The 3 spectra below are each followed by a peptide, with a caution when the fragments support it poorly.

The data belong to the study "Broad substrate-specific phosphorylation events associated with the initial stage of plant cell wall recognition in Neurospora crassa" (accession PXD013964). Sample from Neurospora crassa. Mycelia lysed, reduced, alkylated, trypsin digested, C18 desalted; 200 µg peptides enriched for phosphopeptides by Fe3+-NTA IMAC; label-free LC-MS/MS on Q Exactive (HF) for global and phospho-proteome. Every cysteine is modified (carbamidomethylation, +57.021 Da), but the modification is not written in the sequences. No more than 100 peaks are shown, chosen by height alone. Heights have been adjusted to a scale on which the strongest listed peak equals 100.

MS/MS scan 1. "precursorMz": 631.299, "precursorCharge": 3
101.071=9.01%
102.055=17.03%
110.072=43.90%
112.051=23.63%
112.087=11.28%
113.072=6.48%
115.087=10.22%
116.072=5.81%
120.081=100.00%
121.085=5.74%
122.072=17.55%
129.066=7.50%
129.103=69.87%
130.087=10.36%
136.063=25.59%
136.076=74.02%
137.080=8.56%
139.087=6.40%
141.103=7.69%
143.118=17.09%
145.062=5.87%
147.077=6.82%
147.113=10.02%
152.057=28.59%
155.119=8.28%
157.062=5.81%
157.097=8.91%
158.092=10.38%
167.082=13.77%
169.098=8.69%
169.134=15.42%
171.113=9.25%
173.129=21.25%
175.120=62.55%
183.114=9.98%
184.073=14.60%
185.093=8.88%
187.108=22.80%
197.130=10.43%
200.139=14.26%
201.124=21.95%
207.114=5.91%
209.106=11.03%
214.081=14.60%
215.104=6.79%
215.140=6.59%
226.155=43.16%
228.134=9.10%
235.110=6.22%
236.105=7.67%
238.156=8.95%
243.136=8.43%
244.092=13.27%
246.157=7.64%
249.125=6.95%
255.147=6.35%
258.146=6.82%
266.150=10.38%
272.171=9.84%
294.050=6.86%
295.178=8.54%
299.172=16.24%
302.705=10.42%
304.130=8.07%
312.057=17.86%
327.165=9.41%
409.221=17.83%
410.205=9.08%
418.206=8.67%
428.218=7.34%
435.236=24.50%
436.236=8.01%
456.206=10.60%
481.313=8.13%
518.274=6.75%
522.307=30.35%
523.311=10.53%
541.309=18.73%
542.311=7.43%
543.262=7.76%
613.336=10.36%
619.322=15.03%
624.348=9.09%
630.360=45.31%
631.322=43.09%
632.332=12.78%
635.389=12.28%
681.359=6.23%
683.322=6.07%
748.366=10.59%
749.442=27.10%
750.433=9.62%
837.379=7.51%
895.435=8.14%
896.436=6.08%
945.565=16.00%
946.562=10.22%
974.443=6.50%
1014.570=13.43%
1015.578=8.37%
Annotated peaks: no assignments
Proposed sequence: no peptide assigned
Observed mass: 1890.875 Da

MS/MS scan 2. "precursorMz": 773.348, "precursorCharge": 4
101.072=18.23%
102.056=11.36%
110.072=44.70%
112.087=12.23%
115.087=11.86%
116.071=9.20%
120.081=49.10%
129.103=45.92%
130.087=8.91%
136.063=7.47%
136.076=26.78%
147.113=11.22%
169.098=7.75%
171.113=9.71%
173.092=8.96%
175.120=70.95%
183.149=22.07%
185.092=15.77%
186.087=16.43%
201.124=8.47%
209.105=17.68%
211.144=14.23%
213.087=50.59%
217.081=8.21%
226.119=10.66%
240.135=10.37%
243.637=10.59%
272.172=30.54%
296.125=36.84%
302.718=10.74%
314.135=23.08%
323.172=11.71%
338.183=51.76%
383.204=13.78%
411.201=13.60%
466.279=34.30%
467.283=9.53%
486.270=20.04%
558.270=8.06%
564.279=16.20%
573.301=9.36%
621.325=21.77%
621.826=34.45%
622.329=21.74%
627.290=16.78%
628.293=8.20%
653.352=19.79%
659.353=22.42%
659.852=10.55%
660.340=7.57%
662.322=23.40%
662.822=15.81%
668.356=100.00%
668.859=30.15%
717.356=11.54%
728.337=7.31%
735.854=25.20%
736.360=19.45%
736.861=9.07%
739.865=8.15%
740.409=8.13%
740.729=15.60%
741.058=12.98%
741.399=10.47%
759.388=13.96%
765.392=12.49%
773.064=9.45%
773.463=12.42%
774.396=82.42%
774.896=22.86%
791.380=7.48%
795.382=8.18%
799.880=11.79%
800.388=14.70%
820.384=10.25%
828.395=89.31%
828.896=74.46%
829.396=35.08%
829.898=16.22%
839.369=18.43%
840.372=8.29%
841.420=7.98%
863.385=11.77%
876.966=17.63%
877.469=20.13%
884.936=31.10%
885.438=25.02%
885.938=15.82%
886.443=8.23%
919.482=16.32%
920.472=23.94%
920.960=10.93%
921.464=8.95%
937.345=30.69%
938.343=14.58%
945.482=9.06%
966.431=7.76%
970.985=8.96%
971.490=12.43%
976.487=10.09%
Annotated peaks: y(13)^2 (828.395) | y(13)^2 M+1 (828.896) | y(1) (175.120) | y(2) (338.183) | imm F (120.081) | imm H (110.072) | internal PDT-18 (296.125) | y(13)^2 M+2 (829.396) | y(14)^2 (884.936) | b(8) (937.345) | imm Y (136.076) | y(11)^2 (735.854) | y(14)^2 M+1 (885.438) | y(10)^2 (662.322) | internal PDT (314.135) | y(11)^2 M+1 (736.360) | b(8)-98 (839.369) | imm Q (101.072) | b(6)-98 (627.290) | y(13)^2 M+3 (829.898) | y(4) (564.279) | y(14)^2 M+2 (885.938) | y(10)^2 M+1 (662.822) | b(2)-18 (185.092) | y(12)^2 M+1 (800.388) | b(8) M+1 (938.343) | a(4) (383.204) | b(4) (411.201) | y(16)^2 M+1 (971.490) | imm R-17 (112.087) | y(12)^2 (799.880) | y(6)-17 (863.385) | imm E (102.056) | y(11)^2 M+2 (736.861) | y(16)^2 (970.985) | b(8)-98 M+1 (840.372) | y(14)^2 M+3 (886.443) | b(6)-98 M+1 (628.293) | b(5) (558.270) | y(12)-17^2 (791.380)
Proposed sequence: TTAHFS[Phospho]PDPDTAIGQFGCLICRPEYR at M+1
Match probability: 98%
Chemical formula: C131H198N37O44PS2
Calculated mass: 3088.3572 Da
Observed mass: 3089.363 Da (M+1 peak)

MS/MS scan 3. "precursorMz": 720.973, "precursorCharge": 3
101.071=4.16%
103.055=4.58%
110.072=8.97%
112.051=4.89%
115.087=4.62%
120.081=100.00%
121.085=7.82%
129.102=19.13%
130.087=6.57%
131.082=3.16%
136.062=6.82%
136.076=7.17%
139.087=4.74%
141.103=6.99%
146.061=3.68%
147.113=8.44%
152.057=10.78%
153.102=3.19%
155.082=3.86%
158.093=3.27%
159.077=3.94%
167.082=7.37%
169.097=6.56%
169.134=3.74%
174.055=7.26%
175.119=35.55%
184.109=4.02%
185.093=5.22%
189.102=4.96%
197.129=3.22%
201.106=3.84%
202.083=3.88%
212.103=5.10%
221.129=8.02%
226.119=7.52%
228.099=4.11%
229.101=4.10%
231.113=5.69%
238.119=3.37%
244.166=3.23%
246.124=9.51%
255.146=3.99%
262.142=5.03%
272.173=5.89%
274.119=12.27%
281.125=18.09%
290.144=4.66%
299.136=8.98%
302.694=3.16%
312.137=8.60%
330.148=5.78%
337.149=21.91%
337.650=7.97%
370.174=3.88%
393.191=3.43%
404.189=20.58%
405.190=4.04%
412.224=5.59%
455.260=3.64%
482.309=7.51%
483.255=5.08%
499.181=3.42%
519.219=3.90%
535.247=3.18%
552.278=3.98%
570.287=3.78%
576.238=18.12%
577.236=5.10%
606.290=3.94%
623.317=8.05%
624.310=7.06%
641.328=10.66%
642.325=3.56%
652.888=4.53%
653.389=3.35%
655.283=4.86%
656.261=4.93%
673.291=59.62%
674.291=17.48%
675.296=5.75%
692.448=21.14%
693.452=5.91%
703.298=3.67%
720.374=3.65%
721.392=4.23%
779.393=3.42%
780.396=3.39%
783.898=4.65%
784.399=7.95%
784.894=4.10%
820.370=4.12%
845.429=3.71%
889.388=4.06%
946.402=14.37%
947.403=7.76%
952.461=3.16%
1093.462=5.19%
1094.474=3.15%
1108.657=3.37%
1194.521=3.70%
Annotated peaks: imm F (120.081) | y(6) (673.291) | y(1) (175.119) | y(6)^2 (337.149) | y(3) (404.189) | y(5) (576.238) | internal PSN-18 (281.125) | y(6) M+1 (674.291) | y(9)-98 (946.402) | b(7) (641.328) | internal PSN (299.136) | internal PMT-18 (312.137) | b(7)-18 (623.317) | y(6)^2 M+1 (337.650) | imm F M+1 (121.085) | y(9)-98 M+1 (947.403) | internal PS-18 (167.082) | b(7)-17 (624.310) | a(2) (141.103) | b(2) (169.097) | internal PMT (330.148) | y(6) M+2 (675.296) | internal PSNI (412.224) | internal PS (185.093) | y(10)-98 (1093.462) | y(5) M+1 (577.236) | b(5) (483.255) | y(6)-17 (656.261) | y(6)-18 (655.283) | y(2) (290.144) | y(7) (820.370) | internal PM (229.101) | y(8)-98 (889.388) | y(3) M+1 (405.190) | b(6)-18 (552.278) | internal SA (159.077) | y(4) (519.219) | b(4) (370.174) | internal SN (202.083) | internal PG (155.082) | internal PM-28 (201.106) | b(6) (570.287) | y(11)-98 (1194.521) | a(5) (455.260) | b(7) M+1 (642.325) | internal PGDND (499.181) | b(3)-18 (238.119) | y(1)-17 (158.093) | internal SA-28 (131.082) | b(10)-18 (952.461) | y(10)-98 M+1 (1094.474)
Proposed sequence: APSNISAPMTFGS[Phospho]FPGDNDR
Match probability: 95%
Alternatives: APSNISAPMT[Phospho]FGSFPGDNDR 5%
Chemical formula: C89H134N25O34PS
Calculated mass: 2159.8983 Da
Observed mass: 2159.897 Da